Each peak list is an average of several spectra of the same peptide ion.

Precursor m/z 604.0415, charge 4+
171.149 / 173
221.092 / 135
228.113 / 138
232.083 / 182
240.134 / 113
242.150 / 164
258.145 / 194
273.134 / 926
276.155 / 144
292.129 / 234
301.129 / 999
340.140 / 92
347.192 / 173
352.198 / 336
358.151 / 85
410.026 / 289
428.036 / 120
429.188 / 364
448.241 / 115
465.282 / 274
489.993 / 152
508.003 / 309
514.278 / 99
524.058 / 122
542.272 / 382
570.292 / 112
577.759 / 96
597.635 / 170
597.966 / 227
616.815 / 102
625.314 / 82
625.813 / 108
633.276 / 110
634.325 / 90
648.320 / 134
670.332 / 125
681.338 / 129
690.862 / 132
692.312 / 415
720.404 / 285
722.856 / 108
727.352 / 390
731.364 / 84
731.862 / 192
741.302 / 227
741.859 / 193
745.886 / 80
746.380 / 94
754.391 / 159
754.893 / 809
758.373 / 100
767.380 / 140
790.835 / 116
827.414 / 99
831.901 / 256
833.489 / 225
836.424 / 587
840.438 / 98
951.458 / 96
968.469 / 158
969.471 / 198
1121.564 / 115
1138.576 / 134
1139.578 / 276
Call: ITHIPTGIVTQC[Carbamidomethyl]QNDRSQH[Phospho]K
Conf.: probable, 90%
Chemical formula: C97H162N33O35PS
Calculated mass: 2412.1369 Da
Explained intensity: 11%
Bond coverage: 5 of 19
Species: Escherichia coli
Order not shown by the fragments: I1-H3, P5-G7, T10-K20
Fragment assignments:
171.149 / 173 "?"
221.092 / 135 "?"
228.113 / 138 "?"
232.083 / 182 "?"
240.134 / 113 "?"
242.150 / 164 "?"
258.145 / 194 "?"
273.134 / 926 "?"
276.155 / 144 "?"
292.129 / 234 "?"
301.129 / 999 "?"
340.140 / 92 "?"
347.192 / 173 "?"
352.198 / 336 "b3"
358.151 / 85 "?"
410.026 / 289 "?"
428.036 / 120 "?"
429.188 / 364 "?"
448.241 / 115 "?"
465.282 / 274 "b4"
489.993 / 152 "?"
508.003 / 309 "?"
514.278 / 99 "?"
524.058 / 122 "?"
542.272 / 382 "?"
570.292 / 112 "?"
577.759 / 96 "?"
597.635 / 170 "?"
597.966 / 227 "?"
616.815 / 102 "?"
625.314 / 82 "?"
625.813 / 108 "?"
633.276 / 110 "?"
634.325 / 90 "?"
648.320 / 134 "?"
670.332 / 125 "?"
681.338 / 129 "?"
690.862 / 132 "?"
692.312 / 415 "?"
720.404 / 285 "b7"
722.856 / 108 "?"
727.352 / 390 "?"
731.364 / 84 "?"
731.862 / 192 "?"
741.302 / 227 "y11(2+)"
741.859 / 193 "?"
745.886 / 80 "?"
746.380 / 94 "?"
754.391 / 159 "?"
754.893 / 809 "?"
758.373 / 100 "?"
767.380 / 140 "?"
790.835 / 116 "y12(2+)"
827.414 / 99 "?"
831.901 / 256 "?"
833.489 / 225 "b8"
836.424 / 587 "?"
840.438 / 98 "?"
951.458 / 96 "?"
968.469 / 158 "?"
969.471 / 198 "?"
1121.564 / 115 "?"
1138.576 / 134 "?"
1139.578 / 276 "?"

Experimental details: The analysed material came from Escherichia coli. MS/MS fragmentation: HCD.